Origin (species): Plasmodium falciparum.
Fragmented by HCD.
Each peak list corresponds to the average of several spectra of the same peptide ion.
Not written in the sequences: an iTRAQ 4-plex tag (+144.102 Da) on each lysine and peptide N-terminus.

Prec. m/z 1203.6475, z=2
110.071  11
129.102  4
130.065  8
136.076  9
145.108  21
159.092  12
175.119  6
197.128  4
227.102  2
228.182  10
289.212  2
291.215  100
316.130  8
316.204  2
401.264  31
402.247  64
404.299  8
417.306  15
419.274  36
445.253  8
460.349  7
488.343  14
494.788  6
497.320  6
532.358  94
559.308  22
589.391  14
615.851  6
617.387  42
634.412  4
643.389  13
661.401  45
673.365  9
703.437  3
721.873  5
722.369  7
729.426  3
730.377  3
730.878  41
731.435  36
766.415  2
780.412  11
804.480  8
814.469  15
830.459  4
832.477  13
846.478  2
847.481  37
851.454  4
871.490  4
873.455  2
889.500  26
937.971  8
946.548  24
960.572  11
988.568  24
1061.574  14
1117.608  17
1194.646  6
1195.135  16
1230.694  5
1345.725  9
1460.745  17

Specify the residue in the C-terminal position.
K, lysine.

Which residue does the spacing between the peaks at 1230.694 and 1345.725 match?
Gap: 115.031 | Match: aspartate (D) | Residue mass: 115.027

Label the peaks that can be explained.
291.22: y1, 532.36: y3, 402.25: y2-NH3, 661.40: y4, 617.39: b3, 730.88: b11²⁺, 847.48: y5, 731.44: b4, 419.27: y2, 401.26: y2-H2O, 889.50: b6, 946.55: y6, 988.57: b7, 559.31: b8²⁺, 145.11: intact tag, 1117.61: b8, 1460.75: b11, 1195.14: prec-NH3²⁺, 417.31: b1, 814.47: b5-H2O, 589.39: a3, 488.34: b2, 1061.57: y7, 832.48: b5, 643.39: y4-H2O, 159.09: Imm-W, 960.57: a7, 780.41: b12²⁺, 673.37: b10²⁺, 1345.73: b10, 804.48: a5, 937.97: b14²⁺, 316.13: int WE, 460.35: a2, 722.37: b11-NH3²⁺, 1194.65: prec-H2O²⁺, 615.85: b9²⁺, 721.87: b11-H2O²⁺, 1230.69: b9, 830.46: y5-NH3, 871.49: b6-H2O, 703.44: a4, 873.46: b13²⁺

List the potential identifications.
KAENTGVELDDVWELQK 99%

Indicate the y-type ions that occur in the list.
y1, y2, y3, y4, y5, y6 and y7.

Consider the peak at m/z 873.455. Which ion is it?
m/z 873.455 is identified as b13²⁺, representing the first 13 residues (KAENTGVELDDVW), charge 2+.

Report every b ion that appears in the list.
b1, b2, b3, b4, b5, b6, b7, b8, b9, b10, b11, b12, b13 and b14.